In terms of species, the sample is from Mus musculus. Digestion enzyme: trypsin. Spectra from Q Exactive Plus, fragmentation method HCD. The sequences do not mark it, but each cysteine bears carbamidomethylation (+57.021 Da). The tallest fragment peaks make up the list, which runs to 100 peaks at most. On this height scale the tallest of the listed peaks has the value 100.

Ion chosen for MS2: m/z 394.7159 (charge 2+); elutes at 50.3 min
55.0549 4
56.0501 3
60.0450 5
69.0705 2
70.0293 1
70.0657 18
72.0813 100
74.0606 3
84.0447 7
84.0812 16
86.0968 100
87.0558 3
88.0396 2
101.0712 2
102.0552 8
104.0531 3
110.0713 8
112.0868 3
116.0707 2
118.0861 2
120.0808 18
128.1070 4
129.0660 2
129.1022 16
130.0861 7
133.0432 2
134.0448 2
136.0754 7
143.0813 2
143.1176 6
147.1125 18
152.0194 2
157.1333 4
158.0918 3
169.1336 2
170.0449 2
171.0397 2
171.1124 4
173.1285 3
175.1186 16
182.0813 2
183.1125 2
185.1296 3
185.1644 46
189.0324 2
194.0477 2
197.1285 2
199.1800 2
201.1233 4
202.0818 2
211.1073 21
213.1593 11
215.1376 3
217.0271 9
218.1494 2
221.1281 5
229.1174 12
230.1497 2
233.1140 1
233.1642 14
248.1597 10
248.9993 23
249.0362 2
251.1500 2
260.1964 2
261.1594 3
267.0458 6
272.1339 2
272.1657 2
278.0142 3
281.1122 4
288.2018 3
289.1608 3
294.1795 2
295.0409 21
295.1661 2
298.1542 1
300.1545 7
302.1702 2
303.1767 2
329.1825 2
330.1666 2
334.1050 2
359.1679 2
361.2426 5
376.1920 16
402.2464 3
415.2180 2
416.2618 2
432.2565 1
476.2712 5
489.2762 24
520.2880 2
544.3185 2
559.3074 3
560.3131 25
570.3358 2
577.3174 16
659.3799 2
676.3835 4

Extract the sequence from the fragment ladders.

Precursor m/z 394.7159 at 2+ works out to 787.417 Da neutral mass.

y ladder as read from the C-terminus, with water plus a proton (19.018) as the base:
y1 175.1186: +156.1008 = R
y2 289.1608: +114.0422 = N
y3 376.1920: +87.0312 = S
y4 489.2762: +113.0842 = L/I
y5 560.3131: +71.0369 = A
y6 659.3799: +99.0668 = V
Between the last y ion and the whole peptide (MH+): 129.04 = a gap consistent with E

Stepping through the b ions from the N-terminus, beginning from a proton (1.007):
b2 229.1174: +228.1101 = a mass that would fit D + L/I, or E + V, or M + P
b3 300.1545: +71.0371 = A

Putting the steps together: [gap 129.04]VALSNR. This is not a full sequence. L stands for leucine or isoleucine, which have the same mass.

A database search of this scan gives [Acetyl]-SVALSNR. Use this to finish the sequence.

The gap of 129.04 is [Acetyl]-S, calculated 129.043.
Calculated mass 787.419 Da; observed 787.417 Da.

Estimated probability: 0.99
Annotation: 60.05 -> immonium S | 72.08 -> immonium V | 86.10 -> immonium L/I | 87.06 -> immonium N | 102.06 -> a1 | 112.09 -> immonium R-NH3 | 143.12 -> int(VA-CO) | 157.13 -> int(AL-CO) | 158.09 -> y1-NH3 | 171.11 -> int(VA) | 175.12 -> y1 | 185.13 -> int(AL) | 201.12 -> a2 | 202.08 -> int(SN) | 211.11 -> b2-H2O | 229.12 -> b2 | 272.13 -> y2-NH3 | 289.16 -> y2 | 300.15 -> b3 | 359.17 -> y3-NH3 | 376.19 -> y3 | 489.28 -> y4 | 560.31 -> y5 | 659.38 -> y6